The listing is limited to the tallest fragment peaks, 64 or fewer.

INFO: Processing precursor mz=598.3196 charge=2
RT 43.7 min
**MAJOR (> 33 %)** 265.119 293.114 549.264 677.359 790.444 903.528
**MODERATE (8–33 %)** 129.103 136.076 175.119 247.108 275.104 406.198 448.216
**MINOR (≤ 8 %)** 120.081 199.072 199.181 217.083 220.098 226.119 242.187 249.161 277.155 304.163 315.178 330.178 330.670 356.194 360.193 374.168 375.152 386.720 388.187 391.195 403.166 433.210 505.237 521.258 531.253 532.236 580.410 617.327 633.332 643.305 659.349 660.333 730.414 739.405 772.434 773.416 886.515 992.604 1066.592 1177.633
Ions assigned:
y1	175.119
y2	304.163
y3	391.195
y4	448.216
y5	549.264
y6	677.359
y7	790.444
y8	903.528
y9	1066.592
b2	293.114
b3	406.198
y3-NH3	374.168
y5-H2O	531.253
y5-NH3	532.236
y6-H2O	659.349
y6-NH3	660.333
y6-H2O++	330.178
y6-NH3++	330.670
y7-H2O	772.434
y7-NH3	773.416
y7-H2O++	386.720
b2-H2O	275.104
b3-H2O	388.187
b6-H2O	730.414
a2	265.119
SE-H2O internal	199.072
SE internal	217.083
IK internal	242.187
YL-CO internal	249.161
YL internal	277.155
TGSE internal	375.152
Y immonium	136.076
Best candidate: EYLIKTGSER
Confidence: 99%
Mods: none
Formula: C52H86N14O18
Theoretical neutral mass: 1194.6245 Da
Precursor mass error: +0.2 ppm
Intensity explained: 86%
Organism: Homo sapiens
Neutral mass: 1194.625 Da
Stretches of unproven order: none

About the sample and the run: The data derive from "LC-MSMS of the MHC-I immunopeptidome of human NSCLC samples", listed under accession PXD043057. Origin (species): Homo sapiens. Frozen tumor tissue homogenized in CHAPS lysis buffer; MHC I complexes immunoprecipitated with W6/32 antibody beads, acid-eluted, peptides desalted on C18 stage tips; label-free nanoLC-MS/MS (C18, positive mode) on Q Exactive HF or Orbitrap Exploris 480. Experimental condition: material: lung tumor tissue; clinical group: non-small cell lung carcinoma; extract: MHC class I immunoprecipitation (W6/32), eluted peptides. The peptides under study were measured in the absence of a protease digestion step.